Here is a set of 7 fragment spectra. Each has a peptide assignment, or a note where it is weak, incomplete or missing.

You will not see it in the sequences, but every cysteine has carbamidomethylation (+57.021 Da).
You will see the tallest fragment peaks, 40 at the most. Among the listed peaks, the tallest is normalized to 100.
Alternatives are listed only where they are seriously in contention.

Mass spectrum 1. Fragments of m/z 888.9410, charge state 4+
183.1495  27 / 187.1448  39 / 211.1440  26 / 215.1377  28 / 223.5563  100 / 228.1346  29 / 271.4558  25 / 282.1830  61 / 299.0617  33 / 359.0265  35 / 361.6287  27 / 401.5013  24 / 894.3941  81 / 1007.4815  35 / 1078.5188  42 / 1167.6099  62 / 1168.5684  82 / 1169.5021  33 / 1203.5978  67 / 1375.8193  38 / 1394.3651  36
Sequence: no confident match

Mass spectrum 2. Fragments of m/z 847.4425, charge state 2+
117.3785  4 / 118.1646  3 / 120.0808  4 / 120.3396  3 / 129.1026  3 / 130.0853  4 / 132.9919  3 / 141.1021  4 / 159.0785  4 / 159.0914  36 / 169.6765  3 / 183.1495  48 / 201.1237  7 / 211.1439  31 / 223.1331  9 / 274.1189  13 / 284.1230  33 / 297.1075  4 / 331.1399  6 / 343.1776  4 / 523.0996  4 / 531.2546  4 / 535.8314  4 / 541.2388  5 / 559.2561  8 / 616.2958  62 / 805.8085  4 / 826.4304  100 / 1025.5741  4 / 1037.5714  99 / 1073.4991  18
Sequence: DLSWGVPIPLPDAEGK
Chance of being right: 60%
Annotation: {"826.4304": "y8", "616.2958": "y6", "183.1495": "int. PI-CO", "159.0914": "W immonium", "284.1230": "int. PDA", "211.1439": "int. PI", "274.1189": "int. SW", "559.2561": "b5", "201.1237": "a2", "331.1399": "int. SWG", "541.2388": "b5-H2O", "343.1776": "int. WGV", "130.0853": "y1-NH3", "531.2546": "a5", "129.1026": "y1-H2O"}

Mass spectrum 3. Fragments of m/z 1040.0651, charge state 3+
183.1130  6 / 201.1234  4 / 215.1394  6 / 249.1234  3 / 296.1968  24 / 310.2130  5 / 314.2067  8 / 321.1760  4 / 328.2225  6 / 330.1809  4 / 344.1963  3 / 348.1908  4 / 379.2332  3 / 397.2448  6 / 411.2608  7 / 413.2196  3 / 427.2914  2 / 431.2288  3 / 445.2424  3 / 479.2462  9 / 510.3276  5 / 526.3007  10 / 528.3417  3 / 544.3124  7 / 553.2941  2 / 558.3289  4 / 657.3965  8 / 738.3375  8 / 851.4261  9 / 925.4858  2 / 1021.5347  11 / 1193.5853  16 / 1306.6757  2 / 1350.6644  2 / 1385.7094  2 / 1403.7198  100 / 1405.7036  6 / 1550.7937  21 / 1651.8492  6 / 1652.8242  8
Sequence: unidentified

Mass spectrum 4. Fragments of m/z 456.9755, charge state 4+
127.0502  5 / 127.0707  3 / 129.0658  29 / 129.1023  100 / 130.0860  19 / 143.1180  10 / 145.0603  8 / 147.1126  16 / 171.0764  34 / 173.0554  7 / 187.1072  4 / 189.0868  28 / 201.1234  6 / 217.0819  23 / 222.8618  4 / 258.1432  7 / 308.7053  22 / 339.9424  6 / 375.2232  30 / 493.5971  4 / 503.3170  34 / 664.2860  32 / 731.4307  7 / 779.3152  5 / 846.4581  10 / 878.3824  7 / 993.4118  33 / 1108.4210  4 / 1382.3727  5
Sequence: TDGGFRMDVDDIKVEK
Chance of being right: 90%
Share of listed intensity explained: 59%
Annotation: {"129.1023": "y1-H2O", "503.3170": "y4", "375.2232": "y3", "189.0868": "a2", "217.0819": "b2", "308.7053": "y5^2", "130.0860": "y1-NH3", "147.1126": "y1", "846.4581": "y7", "258.1432": "y2-H2O", "731.4307": "y6"}

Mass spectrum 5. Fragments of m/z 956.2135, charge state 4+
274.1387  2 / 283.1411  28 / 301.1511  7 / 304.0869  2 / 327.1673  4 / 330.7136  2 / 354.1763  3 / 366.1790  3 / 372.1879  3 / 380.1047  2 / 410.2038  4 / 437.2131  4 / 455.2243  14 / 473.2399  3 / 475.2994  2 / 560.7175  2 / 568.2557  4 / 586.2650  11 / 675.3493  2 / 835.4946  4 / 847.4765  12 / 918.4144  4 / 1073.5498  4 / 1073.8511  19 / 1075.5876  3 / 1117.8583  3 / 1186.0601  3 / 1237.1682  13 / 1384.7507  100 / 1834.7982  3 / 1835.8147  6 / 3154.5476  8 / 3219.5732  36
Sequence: AGATATMPVM(+15.99)DAFWGDRMGQLVDPFGHVWSVATRK
Chance of being right: 30%
Next best: AGATATMPVMDAFWGDRM(+15.99)GQLVDPFGHVWSVATRK [30%]
Annotation (first sequence): {"1384.7507": "y12", "283.1411": "b4-H2O", "455.2243": "b6-H2O", "847.4765": "y7", "586.2650": "b7-H2O", "301.1511": "b4", "473.2399": "b6", "354.1763": "b5-H2O", "372.1879": "b5", "274.1387": "int. TAT", "475.2994": "y4"}

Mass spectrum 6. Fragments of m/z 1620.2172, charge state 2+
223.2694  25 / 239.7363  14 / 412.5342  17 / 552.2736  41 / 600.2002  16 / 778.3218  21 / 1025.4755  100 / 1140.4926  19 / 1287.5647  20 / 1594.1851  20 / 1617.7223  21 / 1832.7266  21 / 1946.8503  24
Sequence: MNNVDSYMNLILTDAEEFNGADVMANYGK
Chance of being right: 60%
Annotation: {"1025.4755": "y10", "552.2736": "y5"}

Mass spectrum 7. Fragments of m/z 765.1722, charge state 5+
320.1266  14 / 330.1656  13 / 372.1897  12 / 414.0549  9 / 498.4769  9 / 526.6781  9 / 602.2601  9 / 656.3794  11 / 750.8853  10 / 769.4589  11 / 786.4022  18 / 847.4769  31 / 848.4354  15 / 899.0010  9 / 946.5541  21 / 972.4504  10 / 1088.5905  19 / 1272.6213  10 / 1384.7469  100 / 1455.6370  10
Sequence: AGATATM(+15.99)PVMDAFWGDRMGQLVDPFGHVWSVATRK
Chance of being right: 45%
Next best: AGATATMPVM(+15.99)DAFWGDRMGQLVDPFGHVWSVATRK [5%]; AGATATMPVMDAFWGDRM(+15.99)GQLVDPFGHVWSVATRK [5%]
Annotation (first sequence): {"1384.7469": "y12", "847.4769": "y7", "946.5541": "y8", "320.1266": "int. ATM(+15.99)", "372.1897": "b5", "602.2601": "b7-H2O"}

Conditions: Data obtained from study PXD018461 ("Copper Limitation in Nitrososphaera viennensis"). Material from Nitrososphaera viennensis EN76 was analysed. Proteolytic enzyme: trypsin. Which instrument? Q Exactive Plus. The peak lists were processed by MaxQuant, which moves fragments of known charge to their 1+ m/z.